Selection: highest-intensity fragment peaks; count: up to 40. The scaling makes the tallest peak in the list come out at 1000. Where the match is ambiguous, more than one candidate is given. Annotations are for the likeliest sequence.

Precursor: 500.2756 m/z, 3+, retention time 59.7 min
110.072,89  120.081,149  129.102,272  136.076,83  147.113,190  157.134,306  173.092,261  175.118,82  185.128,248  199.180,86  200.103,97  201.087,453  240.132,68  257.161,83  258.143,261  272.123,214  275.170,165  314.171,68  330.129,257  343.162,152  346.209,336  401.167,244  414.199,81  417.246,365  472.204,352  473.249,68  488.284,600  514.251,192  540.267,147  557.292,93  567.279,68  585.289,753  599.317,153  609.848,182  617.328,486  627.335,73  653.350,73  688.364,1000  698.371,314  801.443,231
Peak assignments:
  147.11 y1 +K
  275.17 y2 +Q
  346.21 y3 +A
  417.25 y4 +A
  488.28 y5 +A
  617.33 y6 +E
  688.36 y7 +A
  801.44 y8 +L
  185.13 b2 +IA
  514.25 b5 +AEE
  585.29 b6 +A
  698.37 b7 +L
  129.10 y1-H2O
  257.16 y2-H2O
  258.14 y2-NH3
  599.32 y6-H2O
  567.28 b6-H2O
  157.13 a2
  557.29 a6
  173.09 internal AE-CO
  200.10 internal AQ
  201.09 internal AE
  272.12 internal AAE
  314.17 internal EAL
  330.13 internal AEE
  343.16 internal AEAA
  401.17 internal AAEE
First choice: IAAEEALLAEAAAQK, confident, 99%
Modifications: none; Molecular formula: C65H111N17O23; Calculated monoisotopic mass: 1497.8039 Da; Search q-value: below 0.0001; Protein's organism: Drosophila melanogaster; Order taken from the database: I1-A2, A3-E5

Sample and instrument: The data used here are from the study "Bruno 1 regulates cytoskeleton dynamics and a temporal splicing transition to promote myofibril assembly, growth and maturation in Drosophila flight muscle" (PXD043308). The sample material stems from Drosophila melanogaster. Recorded for this sample: material: flight muscle. The peptides result from digestion with trypsin. Setup: Q Exactive HF, HCD.